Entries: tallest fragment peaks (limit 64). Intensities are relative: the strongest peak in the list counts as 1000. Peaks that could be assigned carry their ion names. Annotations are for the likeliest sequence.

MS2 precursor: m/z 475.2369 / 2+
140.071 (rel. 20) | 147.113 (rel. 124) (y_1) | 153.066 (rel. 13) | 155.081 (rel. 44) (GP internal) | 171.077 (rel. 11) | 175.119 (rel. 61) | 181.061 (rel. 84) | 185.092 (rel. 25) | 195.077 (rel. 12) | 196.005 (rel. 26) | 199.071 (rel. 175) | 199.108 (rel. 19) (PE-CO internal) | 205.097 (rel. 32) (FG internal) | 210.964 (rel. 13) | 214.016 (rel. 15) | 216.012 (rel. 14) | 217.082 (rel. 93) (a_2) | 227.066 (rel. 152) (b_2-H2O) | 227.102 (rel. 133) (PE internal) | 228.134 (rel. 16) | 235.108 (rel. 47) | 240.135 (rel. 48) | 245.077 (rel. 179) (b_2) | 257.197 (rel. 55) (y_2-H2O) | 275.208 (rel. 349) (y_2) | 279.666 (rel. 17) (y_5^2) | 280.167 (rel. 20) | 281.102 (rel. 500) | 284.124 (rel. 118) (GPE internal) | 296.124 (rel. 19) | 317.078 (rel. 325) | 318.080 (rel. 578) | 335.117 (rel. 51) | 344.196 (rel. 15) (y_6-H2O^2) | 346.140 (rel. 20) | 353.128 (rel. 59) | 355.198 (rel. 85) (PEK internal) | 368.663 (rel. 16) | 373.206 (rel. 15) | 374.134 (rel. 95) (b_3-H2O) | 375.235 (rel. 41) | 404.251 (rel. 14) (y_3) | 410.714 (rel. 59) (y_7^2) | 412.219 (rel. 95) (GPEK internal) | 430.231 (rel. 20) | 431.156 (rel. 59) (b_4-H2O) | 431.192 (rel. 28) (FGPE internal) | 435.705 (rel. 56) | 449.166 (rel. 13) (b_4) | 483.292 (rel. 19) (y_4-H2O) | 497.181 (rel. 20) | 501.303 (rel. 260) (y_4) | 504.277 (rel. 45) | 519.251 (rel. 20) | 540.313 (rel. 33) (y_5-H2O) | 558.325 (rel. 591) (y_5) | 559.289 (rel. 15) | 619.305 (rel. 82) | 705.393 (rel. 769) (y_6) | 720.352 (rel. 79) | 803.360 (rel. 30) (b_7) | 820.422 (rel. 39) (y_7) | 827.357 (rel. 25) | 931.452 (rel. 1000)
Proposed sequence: EDFGPEKK [99%]
Elemental formula: C42H64N10O15 | Calculated mass: 948.4553 Da | Precursor mass error: +4.2 ppm | Intensity explained: 50% | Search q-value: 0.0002 | Order not fixed by the main ion series: none

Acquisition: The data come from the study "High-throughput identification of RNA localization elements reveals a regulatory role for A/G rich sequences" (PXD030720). The sample was taken from Mus musculus. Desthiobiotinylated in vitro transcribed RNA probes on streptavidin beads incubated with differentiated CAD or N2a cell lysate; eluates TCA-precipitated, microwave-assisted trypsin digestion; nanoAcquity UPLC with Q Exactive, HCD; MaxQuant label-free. Conditions of this sample: material: RNA pull-down eluate from differentiated neuronal cell lysate; extract: desthiobiotinylated RNA affinity purification. Proteolysis: trypsin. Instrument of acquisition: Q Exactive HF. Fragment m/z values are singly charged equivalents where a charge could be assigned, and as recorded otherwise.